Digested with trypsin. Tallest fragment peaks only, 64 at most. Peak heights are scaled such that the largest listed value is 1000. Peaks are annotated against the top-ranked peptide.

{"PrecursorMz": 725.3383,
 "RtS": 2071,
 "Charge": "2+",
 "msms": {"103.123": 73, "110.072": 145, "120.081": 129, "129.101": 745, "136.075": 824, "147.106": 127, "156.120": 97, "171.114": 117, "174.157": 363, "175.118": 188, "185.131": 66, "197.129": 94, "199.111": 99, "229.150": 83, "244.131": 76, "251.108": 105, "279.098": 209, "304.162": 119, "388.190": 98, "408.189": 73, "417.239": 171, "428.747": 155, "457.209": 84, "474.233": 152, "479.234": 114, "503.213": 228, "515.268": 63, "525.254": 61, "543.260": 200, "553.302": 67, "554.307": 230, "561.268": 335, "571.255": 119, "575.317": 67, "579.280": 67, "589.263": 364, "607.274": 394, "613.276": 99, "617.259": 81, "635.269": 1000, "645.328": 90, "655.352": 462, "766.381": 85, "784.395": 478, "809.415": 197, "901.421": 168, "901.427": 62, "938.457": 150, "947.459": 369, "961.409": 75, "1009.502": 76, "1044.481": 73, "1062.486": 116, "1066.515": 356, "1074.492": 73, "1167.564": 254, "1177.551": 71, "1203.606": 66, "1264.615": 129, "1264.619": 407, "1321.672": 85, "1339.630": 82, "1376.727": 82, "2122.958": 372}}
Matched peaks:
mz,ion
175.118,y1 +R
304.162,y2 +E
554.307,y4 +HL
655.352,y5 +T
784.395,y6 +E
947.459,y7 +Y
474.233,y7²⁺
1062.486,y8 +D
613.276,y9²⁺ +Y
388.190,b3 +[-17.0265]-QLY
503.213,b4 +D
766.381,y6-H2O
1044.481,y8-H2O
197.129,a2
110.072,immonium H
136.075,immonium Y
Call: [-17.0265]-QLYDYETHLER [confident, 99%]
Formula: C65H92N16O22
Error: +3.3 ppm
Cleavages seen: 8 of 10
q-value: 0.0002